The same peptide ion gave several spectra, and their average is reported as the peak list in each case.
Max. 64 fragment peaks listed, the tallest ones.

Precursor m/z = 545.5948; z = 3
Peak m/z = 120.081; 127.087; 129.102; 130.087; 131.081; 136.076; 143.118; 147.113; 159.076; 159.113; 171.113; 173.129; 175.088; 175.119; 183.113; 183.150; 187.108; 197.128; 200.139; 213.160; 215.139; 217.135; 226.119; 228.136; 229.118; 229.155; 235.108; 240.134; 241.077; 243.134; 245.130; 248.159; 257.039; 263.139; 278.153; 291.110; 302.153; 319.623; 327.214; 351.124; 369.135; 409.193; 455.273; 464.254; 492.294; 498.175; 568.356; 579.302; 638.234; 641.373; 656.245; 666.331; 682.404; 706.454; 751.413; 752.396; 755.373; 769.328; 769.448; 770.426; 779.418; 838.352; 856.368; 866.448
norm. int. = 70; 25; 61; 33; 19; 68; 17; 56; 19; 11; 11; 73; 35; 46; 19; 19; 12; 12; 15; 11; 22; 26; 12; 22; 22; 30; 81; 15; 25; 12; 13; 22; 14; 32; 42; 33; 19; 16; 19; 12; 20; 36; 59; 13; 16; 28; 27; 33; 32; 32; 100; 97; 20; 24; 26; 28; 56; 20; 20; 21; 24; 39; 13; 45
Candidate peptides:
#1 HCQETGLSLSGLMMK, confident
Mods: none
Share of listed intensity explained: 40%
Bond coverage: 11 of 14
Taxon: Escherichia coli
Identified fragments:
129.102  y1-H2O+
130.087  y1-NH3+
147.113  y1+
241.077  b2+
278.153  y2+
291.110  b5-H2O++
302.153  int(GLM)
319.623  b6-H2O++
351.124  b3-H2O+
369.135  b3+
409.193  y3+
498.175  b4+
579.302  y5+
638.234  b6-H2O+
656.245  b6+
666.331  y6+
769.328  b7+
779.418  y7+
838.352  b8-H2O+
856.368  b8+
866.448  y8+

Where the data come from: Species: Escherichia coli. For these spectra the fragmentation method was HCD.